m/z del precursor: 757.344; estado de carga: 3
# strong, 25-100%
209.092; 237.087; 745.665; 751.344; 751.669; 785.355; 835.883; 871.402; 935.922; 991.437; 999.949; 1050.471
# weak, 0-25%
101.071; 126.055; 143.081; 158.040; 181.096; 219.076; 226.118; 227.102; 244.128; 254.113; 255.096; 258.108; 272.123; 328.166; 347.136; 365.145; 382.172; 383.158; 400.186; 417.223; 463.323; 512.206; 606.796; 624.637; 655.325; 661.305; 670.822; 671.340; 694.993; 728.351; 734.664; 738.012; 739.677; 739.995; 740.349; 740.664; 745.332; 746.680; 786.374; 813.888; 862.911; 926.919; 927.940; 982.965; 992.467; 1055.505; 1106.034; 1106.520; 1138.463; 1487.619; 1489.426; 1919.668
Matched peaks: 417.22 [y4], 655.33 [y6 +TH], 328.17 [y6++], 606.80 [y11++], 670.82 [y12++ +Q], 785.36 [y14++ +ND], 835.88 [y15++ +T], 871.40 [y16++ +A], 935.92 [y17++ +E], 999.95 [y18++ +Q], 1050.47 [y19++ +T], 272.12 [b2 +[Acetyl]-QT], 400.19 [b3 +Q], 926.92 [y17-H2O++], 991.44 [y18-NH3++], 254.11 [b2-H2O], 255.10 [b2-NH3], 382.17 [b3-H2O], 383.16 [b3-NH3], 143.08 [a1], 244.13 [a2], 751.34 [precursor-H2O+++], 751.67 [precursor-NH3+++], 258.11 [int. QE], 101.07 [Imm-Q]
Proposed peptide: [Acetyl]-QTQEATNDQNRGTETHGQGR
Confidence: firm
Other candidates: none
Chemical formula: C87H140N34O38 | Calculated monoisotopic mass: 2269.0068 Da | Protein: Cornulin (CRNN, Q9UBG3) | Measured neutral mass: 2269.010 Da | Residues the ladder does not order: N7-D8, N10-E14, T15-H16, G17-R20

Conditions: The sample analysed here came from Homo sapiens. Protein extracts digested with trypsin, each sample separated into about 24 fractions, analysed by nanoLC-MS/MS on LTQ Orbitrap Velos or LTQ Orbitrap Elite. The sample was digested using trypsin. Ions fragmented via HCD.